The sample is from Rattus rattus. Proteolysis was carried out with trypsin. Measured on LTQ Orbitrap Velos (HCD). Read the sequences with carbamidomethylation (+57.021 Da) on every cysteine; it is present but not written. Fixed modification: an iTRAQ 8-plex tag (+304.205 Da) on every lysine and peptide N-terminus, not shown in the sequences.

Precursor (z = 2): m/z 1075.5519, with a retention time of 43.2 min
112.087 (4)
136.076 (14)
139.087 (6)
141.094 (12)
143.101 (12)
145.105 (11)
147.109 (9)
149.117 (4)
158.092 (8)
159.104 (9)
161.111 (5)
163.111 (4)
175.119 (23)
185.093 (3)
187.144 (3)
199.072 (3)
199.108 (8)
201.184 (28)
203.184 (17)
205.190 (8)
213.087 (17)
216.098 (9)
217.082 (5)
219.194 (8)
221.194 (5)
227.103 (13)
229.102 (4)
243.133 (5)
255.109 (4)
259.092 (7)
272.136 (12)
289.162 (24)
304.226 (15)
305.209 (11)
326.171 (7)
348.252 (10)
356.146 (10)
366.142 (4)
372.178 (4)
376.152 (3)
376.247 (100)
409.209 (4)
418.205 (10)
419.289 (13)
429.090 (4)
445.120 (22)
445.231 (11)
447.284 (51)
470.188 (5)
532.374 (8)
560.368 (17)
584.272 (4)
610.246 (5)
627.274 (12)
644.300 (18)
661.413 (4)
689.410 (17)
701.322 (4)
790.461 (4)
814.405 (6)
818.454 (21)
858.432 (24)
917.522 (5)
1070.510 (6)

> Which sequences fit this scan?
AALEEVYPDLTPEENR - 0.99

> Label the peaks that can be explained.
y1 (175.119) | y2 (289.162) | y3 (418.205) | y5 (644.300) | y7 (858.432) | y9 (1070.510) | b1 (376.247) | b2 (447.284) | b3 (560.368) | b4 (689.410) | b5 (818.454) | b6 (917.522) | y1-NH3 (158.092) | y2-NH3 (272.136) | y5-NH3 (627.274) | a1 (348.252) | a2 (419.289) | a3 (532.374) | a4 (661.413) | a5 (790.461) | int(PD-CO) (185.093) | int(TP) (199.108) | int(PD) (213.087) | int(PE) (227.103) | int(LE) (243.133) | int(EE) (259.092) | int(PDL) (326.171) | int(PEE) (356.146) | int(LEE) (372.178) | int(YPD) (376.152) | int(PEEN) (470.188) | Imm-R-NH3 (112.087) | Imm-Y (136.076) | tag ion (305.209)